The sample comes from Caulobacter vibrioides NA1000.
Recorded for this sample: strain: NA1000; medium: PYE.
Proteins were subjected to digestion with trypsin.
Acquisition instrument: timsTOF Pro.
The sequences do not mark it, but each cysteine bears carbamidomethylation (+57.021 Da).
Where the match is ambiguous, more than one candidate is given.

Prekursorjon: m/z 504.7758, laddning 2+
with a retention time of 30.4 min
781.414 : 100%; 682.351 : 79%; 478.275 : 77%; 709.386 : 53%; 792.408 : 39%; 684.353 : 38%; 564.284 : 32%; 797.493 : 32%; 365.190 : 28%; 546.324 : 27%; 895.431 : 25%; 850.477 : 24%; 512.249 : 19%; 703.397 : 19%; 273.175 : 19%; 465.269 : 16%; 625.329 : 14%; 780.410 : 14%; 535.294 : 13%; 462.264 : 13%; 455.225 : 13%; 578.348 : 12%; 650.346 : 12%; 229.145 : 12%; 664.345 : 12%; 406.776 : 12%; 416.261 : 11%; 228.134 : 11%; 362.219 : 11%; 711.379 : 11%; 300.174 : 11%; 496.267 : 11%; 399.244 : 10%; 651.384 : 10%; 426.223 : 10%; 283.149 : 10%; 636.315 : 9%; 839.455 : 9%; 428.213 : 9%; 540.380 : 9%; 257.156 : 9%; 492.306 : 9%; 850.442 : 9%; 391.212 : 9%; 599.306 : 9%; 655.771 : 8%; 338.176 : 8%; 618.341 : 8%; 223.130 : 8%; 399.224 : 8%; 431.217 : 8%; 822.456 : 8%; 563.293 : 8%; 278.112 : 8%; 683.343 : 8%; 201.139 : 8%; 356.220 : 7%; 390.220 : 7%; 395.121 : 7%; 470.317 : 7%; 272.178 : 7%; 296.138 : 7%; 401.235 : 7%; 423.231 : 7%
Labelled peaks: 781.414: y8; 682.351: y7; 365.190: internal-GLGH; 512.249: y5; 625.329: y6; 455.225: y4; 664.345: y7-H2O; 228.134: b3; 496.267: parent-NH3^2; 391.212: y8^2
Possible peptides:
1. AGVVGLGHIGE [99%]
Modified residues: none
Mass error: -2.9 ppm
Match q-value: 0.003
Source protein: Gluconate 2-dehydrogenase (CCNA_02230, A0A0H3C9W1)
Position in protein: 153-163
Protein's organism: Caulobacter vibrioides
Neutral mass: 1007.537 Da
Cleavage: one end was not made by the enzyme
Stretches of unproven order: A1-V3, H8-E11